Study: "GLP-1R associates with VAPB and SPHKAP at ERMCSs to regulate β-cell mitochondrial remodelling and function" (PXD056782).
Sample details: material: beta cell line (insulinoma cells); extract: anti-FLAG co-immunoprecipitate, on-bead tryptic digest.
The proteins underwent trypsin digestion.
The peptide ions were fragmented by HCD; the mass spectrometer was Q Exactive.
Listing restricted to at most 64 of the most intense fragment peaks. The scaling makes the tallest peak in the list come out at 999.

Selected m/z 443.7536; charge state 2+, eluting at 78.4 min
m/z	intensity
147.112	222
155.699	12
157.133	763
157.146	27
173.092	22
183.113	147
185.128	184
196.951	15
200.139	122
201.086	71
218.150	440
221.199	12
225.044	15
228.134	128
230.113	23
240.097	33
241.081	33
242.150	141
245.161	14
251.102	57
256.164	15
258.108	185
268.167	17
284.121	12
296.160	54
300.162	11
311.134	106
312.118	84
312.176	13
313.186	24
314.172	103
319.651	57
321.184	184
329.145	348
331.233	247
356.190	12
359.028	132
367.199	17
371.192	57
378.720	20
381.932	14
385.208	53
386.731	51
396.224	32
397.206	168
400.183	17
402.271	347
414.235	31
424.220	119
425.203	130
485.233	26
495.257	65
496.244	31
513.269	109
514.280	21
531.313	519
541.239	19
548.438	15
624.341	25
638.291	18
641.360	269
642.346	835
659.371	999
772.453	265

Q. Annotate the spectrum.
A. y1 +K = 147.112 | y2 +A = 218.150 | y3 +L = 331.233 | y4 +A = 402.271 | y5 +E = 531.313 | y6 +Q = 659.371 | y7 +I = 772.453 | y7^2+ = 386.731 | b2 +[+43.0058]-AI = 228.134 | b3 +Q = 356.190 | b4 +E = 485.233 | y6-H2O = 641.360 | y6-NH3 = 642.346 | y6-H2O^2+ = 321.184 | a2 = 200.139 | int(AL-CO) = 157.133 | int(EA-CO) = 173.092 | int(AL) = 185.128 | int(EA) = 201.086 | int(QE-CO) = 230.113 | int(QE-H2O) = 240.097 | int(IQ) = 242.150 | int(ALA) = 256.164 | int(QE) = 258.108 | int(EAL-H2O) = 296.160 | int(QEA-H2O) = 311.134 | int(EAL) = 314.172 | int(QEA) = 329.145 | int(IQE) = 371.192 | int(EALA) = 385.208

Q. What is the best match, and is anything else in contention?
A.
#1 [+43.0058]-AIQEALAK - probable, 85%
#2 something unlisted - unlikely, 15%

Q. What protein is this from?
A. Eukaryotic translation initiation factor 5B (Eif5b, B2GUV7), residues 342 to 349 (other genes whose proteins hold it: 2).

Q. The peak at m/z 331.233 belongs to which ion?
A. The peak at m/z 331.233 comes from y3, that is, the last 3 residues (LAK), charge 1+.

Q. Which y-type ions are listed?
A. y1, y2, y3, y4, y5, y6 and y7.